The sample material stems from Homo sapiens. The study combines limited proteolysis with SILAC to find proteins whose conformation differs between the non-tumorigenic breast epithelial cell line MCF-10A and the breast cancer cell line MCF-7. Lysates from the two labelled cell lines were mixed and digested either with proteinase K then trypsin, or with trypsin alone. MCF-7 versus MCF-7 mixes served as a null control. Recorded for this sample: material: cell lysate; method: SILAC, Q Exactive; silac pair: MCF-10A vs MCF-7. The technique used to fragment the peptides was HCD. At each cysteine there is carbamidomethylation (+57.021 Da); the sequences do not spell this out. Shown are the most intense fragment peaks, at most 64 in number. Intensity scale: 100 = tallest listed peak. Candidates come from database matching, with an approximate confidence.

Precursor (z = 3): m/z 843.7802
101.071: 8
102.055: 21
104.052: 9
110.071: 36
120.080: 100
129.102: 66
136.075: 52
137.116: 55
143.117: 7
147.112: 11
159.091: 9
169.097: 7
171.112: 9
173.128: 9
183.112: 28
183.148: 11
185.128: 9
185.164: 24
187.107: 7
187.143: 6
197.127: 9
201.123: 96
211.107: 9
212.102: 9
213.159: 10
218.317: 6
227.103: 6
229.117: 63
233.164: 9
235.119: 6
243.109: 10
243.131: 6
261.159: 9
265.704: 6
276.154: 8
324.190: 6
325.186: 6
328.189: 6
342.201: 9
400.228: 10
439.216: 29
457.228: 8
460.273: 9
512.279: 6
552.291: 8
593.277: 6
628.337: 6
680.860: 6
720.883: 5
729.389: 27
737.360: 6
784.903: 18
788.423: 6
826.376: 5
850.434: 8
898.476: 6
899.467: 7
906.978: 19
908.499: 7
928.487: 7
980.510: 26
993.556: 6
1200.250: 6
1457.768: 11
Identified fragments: y1 +K (147.11), y2 +E (276.15), y4 +LA (460.27), y9 (993.56), y12 2+ +HMV (680.86), y13 +P (1457.77), y13 2+ (729.39), y15 2+ +NQ (850.43), y16 2+ +L (906.98), y17 2+ +F (980.51), b2 +EV (229.12), b3 +L (342.20), b4 +D (457.23), y1-H2O (129.10), y13-NH3 2+ (720.88), y14-NH3 2+ (784.90), y16-NH3 2+ (898.48), b2-H2O (211.11), b3-H2O (324.19), b4-H2O (439.22), b5-H2O (552.29), a1 (102.06), a2 (201.12), int LA (185.13), int VL-CO (185.16), int VL (213.16), int LF-CO (233.16), int PH (235.12), int NQ (243.11), int LF (261.16), imm. Q (101.07), imm. M (104.05), imm. H (110.07), imm. F (120.08)
Proposed sequence: EVLDLFLNQPHMVLSSFVLAEK (0.99)
Chemical formula: C117H185N27O33S | Calculated monoisotopic mass: 2528.3349 Da | Mass error: -6.4 ppm | Intensity explained: 68% | Source protein: Fatty acid synthase (FASN, P49327) | Residues: 2093-2114 | Species: Homo sapiens | Residues the ladder does not order: E1-V2, N8-Q9, H11-V13, L14-V18, L19-A20